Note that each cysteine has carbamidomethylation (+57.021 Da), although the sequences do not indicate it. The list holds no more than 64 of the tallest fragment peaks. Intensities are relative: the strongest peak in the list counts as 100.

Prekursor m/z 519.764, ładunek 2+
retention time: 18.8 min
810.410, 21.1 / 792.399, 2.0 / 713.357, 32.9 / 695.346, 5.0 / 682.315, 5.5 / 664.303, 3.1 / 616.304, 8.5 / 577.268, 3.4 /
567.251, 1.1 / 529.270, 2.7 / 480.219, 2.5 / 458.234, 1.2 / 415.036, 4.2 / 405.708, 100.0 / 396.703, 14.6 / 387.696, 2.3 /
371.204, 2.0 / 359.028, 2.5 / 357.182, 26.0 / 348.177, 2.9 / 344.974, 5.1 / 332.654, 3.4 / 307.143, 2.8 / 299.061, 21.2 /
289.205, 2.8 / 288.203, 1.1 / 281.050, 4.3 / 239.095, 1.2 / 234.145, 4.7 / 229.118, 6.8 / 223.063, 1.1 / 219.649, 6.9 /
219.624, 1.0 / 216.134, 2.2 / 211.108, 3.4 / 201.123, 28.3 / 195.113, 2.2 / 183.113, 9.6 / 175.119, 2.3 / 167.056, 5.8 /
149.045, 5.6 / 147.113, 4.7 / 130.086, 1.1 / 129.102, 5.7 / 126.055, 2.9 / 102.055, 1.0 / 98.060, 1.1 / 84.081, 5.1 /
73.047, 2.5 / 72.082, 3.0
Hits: {"EVPPSASHSK": "99%"}
Modified residues: none
Chemical formula: C44H71N13O16
Calculated monoisotopic mass: 1037.5142 Da
Bonds covered: 8 of 9
From protein: Protein Obscurin (Obsc, A8DYP0)
Residues: 583-592
Protein's organism: Drosophila melanogaster
Fragment assignments:
72.082 immonium V
84.081 immonium K-NH3
102.055 a1
129.102 y1-H2O
130.086 y1-NH3
147.113 y1
195.113 int. PP
201.123 a2
211.108 b2-H2O
216.134 y2-H2O
229.118 b2
234.145 y2
348.177 y7-H2O++
357.182 y7++
371.204 y3
396.703 y8-H2O++
405.708 y8++
458.234 y4
480.219 int. PSASH
529.270 y5
567.251 int. PSASHS
577.268 int. PPSASH
616.304 y6
695.346 y7-H2O
713.357 y7
792.399 y8-H2O
810.410 y8

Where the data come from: The sample was prepared from Drosophila melanogaster. The sample: material: flight muscle. Proteolysis was carried out with trypsin. Acquisition details: instrument Q Exactive HF, fragmentation HCD.